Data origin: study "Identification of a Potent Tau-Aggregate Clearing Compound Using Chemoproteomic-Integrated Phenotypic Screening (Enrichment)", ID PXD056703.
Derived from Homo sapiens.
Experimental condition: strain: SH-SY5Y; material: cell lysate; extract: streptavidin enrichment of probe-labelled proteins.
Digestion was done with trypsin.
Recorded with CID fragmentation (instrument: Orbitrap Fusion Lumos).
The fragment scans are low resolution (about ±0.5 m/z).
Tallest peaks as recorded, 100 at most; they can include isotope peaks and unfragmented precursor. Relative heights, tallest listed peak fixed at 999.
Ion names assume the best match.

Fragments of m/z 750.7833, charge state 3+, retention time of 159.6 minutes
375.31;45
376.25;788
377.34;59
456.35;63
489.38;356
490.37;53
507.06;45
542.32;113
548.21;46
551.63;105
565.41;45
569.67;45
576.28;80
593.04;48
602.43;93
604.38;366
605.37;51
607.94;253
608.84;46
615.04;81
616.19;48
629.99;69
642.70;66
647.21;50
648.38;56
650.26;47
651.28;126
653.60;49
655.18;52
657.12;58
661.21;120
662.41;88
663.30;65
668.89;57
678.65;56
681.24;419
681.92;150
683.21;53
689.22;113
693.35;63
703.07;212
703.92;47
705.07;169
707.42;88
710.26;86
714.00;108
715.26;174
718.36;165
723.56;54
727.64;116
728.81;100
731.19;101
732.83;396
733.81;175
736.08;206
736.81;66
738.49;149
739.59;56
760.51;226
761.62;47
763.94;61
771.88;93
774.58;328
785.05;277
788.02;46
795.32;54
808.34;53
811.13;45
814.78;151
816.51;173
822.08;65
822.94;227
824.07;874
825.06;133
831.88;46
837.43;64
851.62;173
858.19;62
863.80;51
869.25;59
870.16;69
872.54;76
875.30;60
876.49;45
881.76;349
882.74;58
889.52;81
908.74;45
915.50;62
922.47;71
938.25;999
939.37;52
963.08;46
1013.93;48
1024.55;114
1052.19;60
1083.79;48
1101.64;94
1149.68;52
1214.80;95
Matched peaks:
376.25	y_1
489.38	y_2
604.38	y_3
760.51	y_5
889.52	y_6
1149.68	y_8
456.35	b_2
915.50	b_7
1101.64	b_9
551.63	b_9++
1214.80	b_10
607.94	b_10++
681.24	b_11++
774.58	b_13++
824.07	b_14++
881.76	b_15++
938.25	b_16++
738.49	y_12-H2O++
542.32	b_9-H2O++
816.51	a_6
377.34	y_1 iso1
490.37	y_2 iso1
605.37	y_3 iso1
761.62	y_5 iso1
Call: [TMT6plex]-LILTSSASVIFEGVDIK[TMT6plex] [99%]
PTMs: a TMT 6/10/11-plex tag on the N-terminus and a TMT 6/10/11-plex tag on K17
Formula: C98[13C]8H178N20[15N]2O30
Precursor mass error: -0.3 ppm
Explained intensity: 48%
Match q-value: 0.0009